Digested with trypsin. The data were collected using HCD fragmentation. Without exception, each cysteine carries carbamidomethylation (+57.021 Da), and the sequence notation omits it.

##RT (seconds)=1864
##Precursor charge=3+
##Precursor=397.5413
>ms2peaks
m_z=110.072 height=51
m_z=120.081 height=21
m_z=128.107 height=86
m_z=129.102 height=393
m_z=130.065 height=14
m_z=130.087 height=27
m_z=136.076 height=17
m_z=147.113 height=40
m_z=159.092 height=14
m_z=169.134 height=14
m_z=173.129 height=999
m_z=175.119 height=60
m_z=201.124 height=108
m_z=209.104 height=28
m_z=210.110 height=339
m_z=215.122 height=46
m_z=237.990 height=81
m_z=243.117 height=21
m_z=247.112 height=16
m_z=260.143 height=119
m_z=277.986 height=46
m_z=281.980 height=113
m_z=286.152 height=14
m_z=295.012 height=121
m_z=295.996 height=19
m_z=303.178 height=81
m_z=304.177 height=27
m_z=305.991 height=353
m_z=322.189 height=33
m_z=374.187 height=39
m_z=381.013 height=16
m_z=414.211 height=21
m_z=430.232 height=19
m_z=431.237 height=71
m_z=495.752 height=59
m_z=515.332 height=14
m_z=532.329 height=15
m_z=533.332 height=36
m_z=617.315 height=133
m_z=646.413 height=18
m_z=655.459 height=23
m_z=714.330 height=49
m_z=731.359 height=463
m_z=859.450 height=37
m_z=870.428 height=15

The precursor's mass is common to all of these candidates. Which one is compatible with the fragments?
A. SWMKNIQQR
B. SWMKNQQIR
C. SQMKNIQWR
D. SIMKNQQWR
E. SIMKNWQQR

The answer is SIMKNWQQR, option E. Matched b and y ions: 3 for A, 1 for B, 1 for C, 7 for D and 9 for E.

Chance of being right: 99%
Peak identities: 173.13 is a2, 731.36 is y5, 617.32 is y4, 260.14 is internal MK, 201.12 is b2, 303.18 is y2, 431.24 is y3, 175.12 is y1, 495.75 is y7²⁺, 714.33 is y5-NH3, 374.19 is internal MKN, 859.45 is y6, 414.21 is y3-NH3, 430.23 is y6²⁺, 870.43 is b7-H2O, 286.15 is y2-NH3, 159.09 is Imm-W